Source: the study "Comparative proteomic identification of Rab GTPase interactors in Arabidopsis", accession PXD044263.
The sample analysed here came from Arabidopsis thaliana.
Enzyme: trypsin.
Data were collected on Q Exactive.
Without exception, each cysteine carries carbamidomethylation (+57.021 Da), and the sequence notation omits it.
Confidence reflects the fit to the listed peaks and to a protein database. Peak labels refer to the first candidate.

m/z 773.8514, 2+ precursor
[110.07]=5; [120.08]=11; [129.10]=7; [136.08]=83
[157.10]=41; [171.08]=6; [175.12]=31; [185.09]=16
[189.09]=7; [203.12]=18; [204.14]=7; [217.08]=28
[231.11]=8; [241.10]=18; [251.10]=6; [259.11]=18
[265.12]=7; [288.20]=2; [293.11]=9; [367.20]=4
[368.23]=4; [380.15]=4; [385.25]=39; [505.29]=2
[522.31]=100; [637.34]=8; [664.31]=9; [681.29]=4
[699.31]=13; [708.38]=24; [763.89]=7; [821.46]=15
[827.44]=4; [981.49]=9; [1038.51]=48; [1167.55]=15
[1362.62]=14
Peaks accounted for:
  175.12 y1 +R
  288.20 y2 +I
  385.25 y3 +P
  522.31 y4 +H
  637.34 y5 +D
  708.38 y6 +A
  821.46 y7 +I
  981.49 y8 +C
  1038.51 y9 +G
  1167.55 y10 +E
  217.08 b2 +TD
  380.15 b3 +Y
  368.23 y3-17
  505.29 y4-17
  189.09 a2
  265.12 int(YE-28)
  293.11 int(YE)
  110.07 imm. H
  136.08 imm. Y
Possible sequences:
1) TDYEGCIADHPIR 99%
Modifications: only the fixed ones; Formula: C65H99N19O23S; Error: +0.0 ppm; Intensity explained: 68%; Bond coverage: 11 of 12; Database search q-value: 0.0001; Organism: Arabidopsis thaliana; Neutral mass: 1545.688 Da